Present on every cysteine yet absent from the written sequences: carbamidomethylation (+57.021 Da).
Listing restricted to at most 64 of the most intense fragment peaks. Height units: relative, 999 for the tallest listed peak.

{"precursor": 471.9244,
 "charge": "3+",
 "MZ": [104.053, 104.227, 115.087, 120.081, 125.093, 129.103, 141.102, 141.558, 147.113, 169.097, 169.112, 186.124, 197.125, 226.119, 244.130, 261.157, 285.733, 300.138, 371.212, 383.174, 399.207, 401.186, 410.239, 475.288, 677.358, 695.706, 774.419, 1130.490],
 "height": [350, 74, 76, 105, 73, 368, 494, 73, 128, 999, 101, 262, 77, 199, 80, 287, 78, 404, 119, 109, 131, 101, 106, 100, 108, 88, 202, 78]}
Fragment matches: 147.11 -> y1 | 261.16 -> y2 | 475.29 -> y4 | 677.36 -> y6 | 774.42 -> y7 | 410.24 -> b5 | 129.10 -> y1-H2O | 244.13 -> y2-NH3 | 300.14 -> int PAM | 399.21 -> int PAMV | 401.19 -> int PAMT | 104.05 -> Imm-M
Top candidate: AGLPAMVPAMTINK - 90%
PTMs: none
Precursor mass error: -0.4 ppm
Matched intensity: 44%
Backbone bonds with an ion: 6 of 13
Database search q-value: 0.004
Protein's organism: Cupriavidus necator

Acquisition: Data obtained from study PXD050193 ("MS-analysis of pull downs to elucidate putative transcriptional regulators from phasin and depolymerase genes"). This sample is of Cupriavidus necator H16 origin. Experimental condition: strain: Re2058/pCB113 (derived from H16); material: promoter pull-down eluate from crude protein extract; medium: mineral salts medium with canola oil and urea; treatment: promoter DNA pull-down. The proteins were cleaved with trypsin. MS used: Q Exactive HF. Fragment m/z values are singly charged equivalents where a charge could be assigned, and as recorded otherwise.